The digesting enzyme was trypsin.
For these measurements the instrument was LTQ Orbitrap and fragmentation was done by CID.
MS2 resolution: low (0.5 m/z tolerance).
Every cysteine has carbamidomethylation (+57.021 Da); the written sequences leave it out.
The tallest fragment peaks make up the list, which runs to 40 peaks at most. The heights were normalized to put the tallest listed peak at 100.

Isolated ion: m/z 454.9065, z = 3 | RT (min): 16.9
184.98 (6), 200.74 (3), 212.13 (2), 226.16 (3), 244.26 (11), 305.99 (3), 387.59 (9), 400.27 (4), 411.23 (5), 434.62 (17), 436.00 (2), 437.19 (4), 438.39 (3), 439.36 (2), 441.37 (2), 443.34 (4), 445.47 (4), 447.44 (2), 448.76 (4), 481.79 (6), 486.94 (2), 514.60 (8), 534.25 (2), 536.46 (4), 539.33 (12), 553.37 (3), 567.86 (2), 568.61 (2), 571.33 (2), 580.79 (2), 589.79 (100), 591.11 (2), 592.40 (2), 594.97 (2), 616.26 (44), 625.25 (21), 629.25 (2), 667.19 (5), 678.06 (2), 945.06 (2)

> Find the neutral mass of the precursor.
1361.698 Da, which is the difference m/z − 1.00728 multiplied by 3.

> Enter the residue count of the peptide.
Number of residues: 12.

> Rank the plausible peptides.
- LATDANVYDPRK (confidence 98%)

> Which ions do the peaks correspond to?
[(184.98, "b2"), (200.74, "y3++"), (387.59, "y10-H2O+++"), (400.27, "y3"), (481.79, "y8++"), (539.33, "y9++"), (580.79, "y10-H2O++"), (589.79, "y10++"), (616.26, "y11-H2O++"), (625.25, "y11++")]

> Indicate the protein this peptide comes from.
Fructose-bisphosphate aldolase (C8U37_11733, A0A2T5IF45), residues 248 to 259.

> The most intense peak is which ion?
m/z 589.79 is labelled y10++, which refers to the last 10 residues (TDANVYDPRK), charge 2+.

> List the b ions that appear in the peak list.
b2.

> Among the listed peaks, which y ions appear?
y3, y8, y9, y10 and y11.